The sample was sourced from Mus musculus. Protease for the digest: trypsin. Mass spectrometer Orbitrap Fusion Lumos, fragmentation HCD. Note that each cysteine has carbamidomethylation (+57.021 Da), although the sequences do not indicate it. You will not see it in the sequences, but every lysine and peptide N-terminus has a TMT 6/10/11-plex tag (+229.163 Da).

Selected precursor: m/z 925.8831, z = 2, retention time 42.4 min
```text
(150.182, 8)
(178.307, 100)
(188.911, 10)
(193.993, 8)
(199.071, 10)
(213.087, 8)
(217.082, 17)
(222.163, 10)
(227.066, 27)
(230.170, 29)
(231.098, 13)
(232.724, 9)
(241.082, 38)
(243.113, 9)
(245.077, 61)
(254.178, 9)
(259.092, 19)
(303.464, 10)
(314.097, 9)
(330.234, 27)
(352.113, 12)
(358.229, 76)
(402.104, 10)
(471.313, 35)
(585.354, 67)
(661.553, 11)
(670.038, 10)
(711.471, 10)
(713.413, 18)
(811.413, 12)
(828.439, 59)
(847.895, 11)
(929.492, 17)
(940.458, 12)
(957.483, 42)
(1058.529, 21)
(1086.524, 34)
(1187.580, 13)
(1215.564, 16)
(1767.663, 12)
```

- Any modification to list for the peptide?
  No, none to report.

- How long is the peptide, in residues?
  The peptide has 13 residues.

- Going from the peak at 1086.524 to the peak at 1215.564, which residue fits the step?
  The match is glutamate (E): gap 129.040, residue mass 129.043.

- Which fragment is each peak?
  358.23	b1 +Q
471.31	b2 +I
585.35	b3 +N
713.41	b4 +Q
828.44	b5 +D
957.48	b6 +E
1086.52	b7 +E
1215.56	b8 +E
245.08	y2-H2O
811.41	b5-NH3
940.46	b6-NH3
330.23	a1
929.49	a6
1058.53	a7
1187.58	a8
231.10	internal EE-CO
241.08	internal EE-H2O
259.09	internal EE
230.17	whole tag

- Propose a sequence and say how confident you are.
  QINQDEEEEEDED
Certainty: near certain
Also possible: -

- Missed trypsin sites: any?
  None were missed.

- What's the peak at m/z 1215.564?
  The signal at m/z 1215.564 corresponds to b8, namely the first 8 residues (QINQDEEE), charge 1+.

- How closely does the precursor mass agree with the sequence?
  A theoretical m/z of 925.8843 puts the error at -1.3 ppm.